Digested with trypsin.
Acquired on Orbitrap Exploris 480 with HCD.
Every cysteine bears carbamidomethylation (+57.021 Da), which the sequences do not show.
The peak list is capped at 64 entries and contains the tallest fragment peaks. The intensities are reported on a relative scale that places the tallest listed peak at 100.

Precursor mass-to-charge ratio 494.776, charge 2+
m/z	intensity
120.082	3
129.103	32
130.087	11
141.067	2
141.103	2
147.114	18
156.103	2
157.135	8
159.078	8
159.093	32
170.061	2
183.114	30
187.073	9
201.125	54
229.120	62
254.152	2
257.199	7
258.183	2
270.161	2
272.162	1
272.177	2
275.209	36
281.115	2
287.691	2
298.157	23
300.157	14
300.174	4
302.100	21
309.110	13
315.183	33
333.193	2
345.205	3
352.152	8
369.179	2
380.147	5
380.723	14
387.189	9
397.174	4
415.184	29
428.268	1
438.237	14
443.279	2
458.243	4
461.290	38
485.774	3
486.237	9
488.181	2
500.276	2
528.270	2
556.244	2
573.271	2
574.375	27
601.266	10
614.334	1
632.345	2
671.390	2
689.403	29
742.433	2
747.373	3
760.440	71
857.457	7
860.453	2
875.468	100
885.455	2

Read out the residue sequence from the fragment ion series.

Precursor m/z 494.776, charge 2+, neutral mass 987.537 Da.

y ladder from the C-terminus, baseline water + proton = 19.018:
y1 147.114: +128.096 = K
y2 275.209: +128.095 = K
y3 461.290: +186.081 = W
y4 574.375: +113.085 = L/I
y5 689.403: +115.028 = D
y6 760.440: +71.037 = A
y7 875.468: +115.028 = D
Subtracting the last y ion from MH+: 113.08 = L/I

For the b series, read from the N-terminus and start from a proton (1.007):
b2 229.120: +228.113 = a gap that fits D + L/I, or E + V, or M + P (order open)
b3 300.157: +71.037 = A
b4 415.184: +115.027 = D
b5 528.270: +113.086 = L/I
Spacing between the final b ion and MH+ minus water: 442.26 = a stretch that the mass alone does not identify

It matches LDADIWKK, which is 987.539 Da by calculation. Caveat: nothing in these steps tells L from I.

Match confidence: 99%
Peak annotations:
147.114 → y1
275.209 → y2
461.290 → y3
574.375 → y4
287.691 → y4^2+
689.403 → y5
345.205 → y5^2+
760.440 → y6
380.723 → y6^2+
875.468 → y7
438.237 → y7^2+
229.120 → b2
300.157 → b3
415.184 → b4
528.270 → b5
129.103 → y1-H2O
130.087 → y1-NH3
257.199 → y2-H2O
258.183 → y2-NH3
443.279 → y3-H2O
671.390 → y5-H2O
742.433 → y6-H2O
857.457 → y7-H2O
397.174 → b4-H2O
201.125 → a2
272.162 → a3
387.189 → a4
500.276 → a5
485.774 → precursor-H2O^2+
159.078 → internal DA-CO
187.073 → internal DA
272.177 → internal IW-CO
300.174 → internal IW
302.100 → internal DAD
315.183 → internal WK
428.268 → internal IWK
486.237 → internal ADIW
159.093 → imm. W